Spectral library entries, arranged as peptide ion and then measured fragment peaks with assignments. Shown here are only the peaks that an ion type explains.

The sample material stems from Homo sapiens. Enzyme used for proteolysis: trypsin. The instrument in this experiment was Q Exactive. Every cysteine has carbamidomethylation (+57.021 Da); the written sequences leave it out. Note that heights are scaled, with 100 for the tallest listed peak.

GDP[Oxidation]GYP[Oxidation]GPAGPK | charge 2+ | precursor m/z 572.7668
129.102 11 y1-H2O
136.076 63 immonium Y
143.082 31 internal P[Oxidation]G-CO
145.061 3 a2
147.113 3 y1
155.082 8 internal GP
171.076 87 internal P[Oxidation]G
226.118 5 internal GPA
244.166 8 y2
268.093 5 b3-H2O
301.188 20 y3
334.140 16 internal P[Oxidation]GY
339.167 3 internal P[Oxidation]GPA
343.125 6 b4
396.188 16 internal P[Oxidation]GPAG
469.278 13 y5
486.741 3 y10++
526.299 11 y6
639.346 100 y7
802.408 8 y8
859.432 11 y9
How sure: 90%